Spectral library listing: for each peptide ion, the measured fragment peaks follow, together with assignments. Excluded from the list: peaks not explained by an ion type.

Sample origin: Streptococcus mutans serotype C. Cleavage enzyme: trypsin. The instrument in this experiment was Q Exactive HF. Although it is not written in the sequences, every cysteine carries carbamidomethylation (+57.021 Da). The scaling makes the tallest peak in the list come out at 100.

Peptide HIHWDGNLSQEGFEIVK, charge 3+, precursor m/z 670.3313
147.112	74	y1
159.091	23	imm. W
223.154	24	a2
228.171	18	y2-H2O
246.179	22	y2
251.149	29	b2
334.137	21	int EGF
370.197	76	b3-H2O
430.691	100	b7++
487.235	26	b8++
692.389	72	y6
821.435	60	y7
860.373	87	b7
932.471	37	y8-NH3
949.485	26	y8
1036.524	68	y9
P(correct): 99%